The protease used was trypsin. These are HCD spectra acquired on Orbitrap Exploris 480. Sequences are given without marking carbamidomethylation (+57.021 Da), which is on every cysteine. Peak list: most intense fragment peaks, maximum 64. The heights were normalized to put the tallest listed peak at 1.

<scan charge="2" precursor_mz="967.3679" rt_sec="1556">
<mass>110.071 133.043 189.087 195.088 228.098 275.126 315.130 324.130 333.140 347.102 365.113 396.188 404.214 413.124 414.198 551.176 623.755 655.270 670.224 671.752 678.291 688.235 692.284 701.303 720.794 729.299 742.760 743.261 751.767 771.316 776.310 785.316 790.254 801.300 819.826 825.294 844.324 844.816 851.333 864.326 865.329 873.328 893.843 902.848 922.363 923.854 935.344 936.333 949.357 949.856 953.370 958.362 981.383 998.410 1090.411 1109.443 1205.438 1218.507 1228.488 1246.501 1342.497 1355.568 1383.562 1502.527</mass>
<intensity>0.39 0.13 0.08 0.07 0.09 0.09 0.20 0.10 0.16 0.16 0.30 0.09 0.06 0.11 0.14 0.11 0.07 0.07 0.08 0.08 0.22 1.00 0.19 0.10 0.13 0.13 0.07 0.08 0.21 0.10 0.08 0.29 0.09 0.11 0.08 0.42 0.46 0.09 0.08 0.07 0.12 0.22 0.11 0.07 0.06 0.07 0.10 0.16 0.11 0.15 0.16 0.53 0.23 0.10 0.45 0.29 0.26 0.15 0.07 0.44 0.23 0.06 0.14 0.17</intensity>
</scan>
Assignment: STGSVCHDHQHHGECGE, probability 0.99
Modifications: only the fixed ones
Calculated mass: 1932.7228 Da
Mass error: -0.8 ppm
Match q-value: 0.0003
Precursor neutral mass: 1932.721 Da
Order not fixed by the main ion series: none
Fragment assignments: 365.11 is y3 | 551.18 is y5 | 688.24 is y6 | 825.29 is y7 | 1090.41 is y9 | 1205.44 is y10 | 1342.50 is y11 | 671.75 is y11 2+ | 1502.53 is y12 | 751.77 is y12 2+ | 801.30 is y13 2+ | 844.82 is y14 2+ | 873.33 is y15 2+ | 923.85 is y16 2+ | 189.09 is b2 | 333.14 is b4 | 729.30 is b7 | 844.32 is b8 | 981.38 is b9 | 1109.44 is b10 | 1246.50 is b11 | 623.76 is b11 2+ | 1383.56 is b12 | 692.28 is b12 2+ | 720.79 is b13 2+ | 785.32 is b14 2+ | 865.33 is b15 2+ | 893.84 is b16 2+ | 347.10 is y3-H2O | 670.22 is y6-H2O | 935.34 is y8-H2O | 936.33 is y8-NH3 | 742.76 is y12-H2O 2+ | 743.26 is y12-NH3 2+ | 864.33 is y15-H2O 2+ | 228.10 is b3-H2O | 315.13 is b4-H2O | 414.20 is b5-H2O | 1228.49 is b11-H2O | 776.31 is b14-H2O 2+ | 701.30 is a7 | 1218.51 is a11 | 1355.57 is a12 | 958.36 is precursor-H2O 2+ | 195.09 is internal-HG | 275.13 is internal-HH | 324.13 is internal-HGE | 413.12 is internal-CHD | 110.07 is H immonium | 133.04 is C(cam) immonium